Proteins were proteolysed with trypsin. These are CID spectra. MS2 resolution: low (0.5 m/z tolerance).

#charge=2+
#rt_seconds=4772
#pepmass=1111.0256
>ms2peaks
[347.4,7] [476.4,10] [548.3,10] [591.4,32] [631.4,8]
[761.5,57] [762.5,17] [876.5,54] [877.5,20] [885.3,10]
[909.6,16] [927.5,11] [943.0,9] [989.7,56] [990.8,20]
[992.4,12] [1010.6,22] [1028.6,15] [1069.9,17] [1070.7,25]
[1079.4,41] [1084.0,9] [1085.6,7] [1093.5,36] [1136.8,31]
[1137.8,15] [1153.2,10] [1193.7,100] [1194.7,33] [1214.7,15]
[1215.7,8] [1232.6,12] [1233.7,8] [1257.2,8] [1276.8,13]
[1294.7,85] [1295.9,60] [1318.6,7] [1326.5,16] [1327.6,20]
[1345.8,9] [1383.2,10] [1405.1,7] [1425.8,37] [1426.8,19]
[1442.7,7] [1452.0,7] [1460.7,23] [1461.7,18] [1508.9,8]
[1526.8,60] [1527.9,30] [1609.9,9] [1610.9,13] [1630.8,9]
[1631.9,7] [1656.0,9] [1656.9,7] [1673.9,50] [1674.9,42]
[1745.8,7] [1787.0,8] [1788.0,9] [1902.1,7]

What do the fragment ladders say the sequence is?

Precursor (2+) at m/z 1111.0256: neutral mass 2220.037 Da.

y ladder (C-terminus first), start = water + proton (19.018):
y 347.4: +328.4 = a gap that this step does not resolve
y 476.4: +129.0 = E
y 591.4: +115.0 = D
y 761.5: +170.1 = a gap (could be A + V, or G + L/I, in either order)
y 876.5: +115.0 = D
y 989.7: +113.2 = L/I
y 1136.8: +147.1 = F
y 1193.7: +56.9 = G
y 1294.7: +101.0 = T
y 1425.8: +131.1 = M
y 1526.8: +101.0 = T
y 1673.9: +147.1 = tentatively F, or M(+15.99)
y 1787.0: +113.1 = L/I
y 1902.1: +115.1 = D
Last y -> MH+ (whole peptide): 318.9 = a gap (could be R + Y, in either order)

The b ladder begins at 1.007 (a proton) and is read from the N-terminus:
b 548.3: +547.3 = a gap that this step does not resolve
b 927.5: +379.2 = a gap that this step does not resolve
b 1028.6: +101.1 = T
b 1085.6: +57.0 = G
b 1232.6: +147.0 = F
b 1345.8: +113.2 = L/I
b 1460.7: +114.9 = D
b 1630.8: +170.1 = a gap (could be A + V, or G + L/I, in either order)
b 1745.8: +115.0 = D

Putting the steps together: <gap 318.9>DL<gap 147.1>TMTGFLD<gap 170.1>DE<gap 328.4>. This is not a full sequence. Read L as L or I.

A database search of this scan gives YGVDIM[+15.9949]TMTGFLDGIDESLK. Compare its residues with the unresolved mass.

The gap of 318.9 is YGV, calculated 319.153.
The gap of 147.1 is M[+15.9949], calculated 147.035.
The gap of 170.1 is GI, calculated 170.106.
The gap of 328.4 is SLK, calculated 328.211.
Its calculated mass is 2220.033 Da, and the precursor gives 2220.037.

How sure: 98%
Peak assignments:
- 1193.7: y11
- 1294.7: y12
- 1526.8: y14
- 1295.9: y12 isotope
- 761.5: y7
- 989.7: y9
- 876.5: y8
- 1673.9: y15
- 1674.9: y15 isotope
- 1425.8: y13
- 1194.7: y11 isotope
- 591.4: y5
- 1136.8: y10
- 1527.9: y14 isotope
- 1460.7: b13
- 1010.6: b9-18
- 877.5: y8 isotope
- 1327.6: b12-18
- 990.8: y9 isotope
- 1426.8: y13 isotope
- 1461.7: b13 isotope
- 762.5: y7 isotope
- 909.6: b8-18
- 1137.8: y10 isotope
- 1028.6: b9
- 1276.8: y12-18
- 1232.6: b11
- 927.5: b8
- 476.4: y4
- 548.3: b5
- 1345.8: b12
- 1630.8: b15
- 1788.0: y16 isotope
- 1233.7: b11 isotope
- 1787.0: y16
- 1508.9: y14-18
- 1631.9: b15 isotope
- 347.4: y3
- 1745.8: b16
- 1902.1: y17
- 1442.7: b13-18
- 1085.6: b10